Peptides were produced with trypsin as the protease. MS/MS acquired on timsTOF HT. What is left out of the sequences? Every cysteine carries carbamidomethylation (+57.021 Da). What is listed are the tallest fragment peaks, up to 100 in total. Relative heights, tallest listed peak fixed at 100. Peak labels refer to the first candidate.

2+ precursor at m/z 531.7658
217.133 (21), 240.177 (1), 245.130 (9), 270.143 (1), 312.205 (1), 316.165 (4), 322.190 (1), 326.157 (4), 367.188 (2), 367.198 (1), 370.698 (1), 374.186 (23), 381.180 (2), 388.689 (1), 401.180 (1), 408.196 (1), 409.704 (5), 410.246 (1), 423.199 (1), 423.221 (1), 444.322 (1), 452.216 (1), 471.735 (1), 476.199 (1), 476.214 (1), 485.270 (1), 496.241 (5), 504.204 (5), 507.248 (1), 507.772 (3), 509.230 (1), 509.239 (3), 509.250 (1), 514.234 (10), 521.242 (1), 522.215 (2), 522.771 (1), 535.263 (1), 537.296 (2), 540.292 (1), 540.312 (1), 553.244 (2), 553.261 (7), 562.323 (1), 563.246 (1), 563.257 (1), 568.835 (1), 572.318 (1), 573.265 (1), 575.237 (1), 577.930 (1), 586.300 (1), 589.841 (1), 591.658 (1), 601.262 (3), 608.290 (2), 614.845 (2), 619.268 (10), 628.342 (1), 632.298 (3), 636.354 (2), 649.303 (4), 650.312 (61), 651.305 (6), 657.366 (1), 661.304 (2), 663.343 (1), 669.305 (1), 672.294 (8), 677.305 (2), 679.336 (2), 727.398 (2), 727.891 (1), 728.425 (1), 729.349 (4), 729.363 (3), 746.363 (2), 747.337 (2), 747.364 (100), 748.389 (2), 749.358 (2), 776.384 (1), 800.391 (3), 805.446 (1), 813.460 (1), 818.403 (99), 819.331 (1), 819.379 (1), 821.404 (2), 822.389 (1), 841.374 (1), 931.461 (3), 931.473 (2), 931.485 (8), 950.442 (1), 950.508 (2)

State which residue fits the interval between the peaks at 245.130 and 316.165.
The spacing comes out at 71.035. That corresponds to alanine (A), residue mass 71.037.

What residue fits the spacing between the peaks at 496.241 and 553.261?
Gap of 57.020 observed, consistent with residue mass 57.021 for glycine (G).

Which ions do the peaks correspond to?
217.133 -> a2; 245.130 -> b2; 316.165 -> b3; 367.198 -> y3; 374.186 -> y7^2; 409.704 -> y8^2; 496.241 -> y4; 504.204 -> internal PGEGY; 553.261 -> y5; 601.262 -> internal PPGEGY; 632.298 -> y6-H2O; 650.312 -> y6; 729.363 -> y7-H2O; 747.364 -> y7; 800.391 -> y8-H2O; 818.403 -> y8; 931.485 -> y9

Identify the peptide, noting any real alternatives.
MIAPPGEGYK, probability 99%

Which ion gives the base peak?
You are looking at y7 at m/z 747.364, which corresponds to the last 7 residues (PPGEGYK), charge 1+.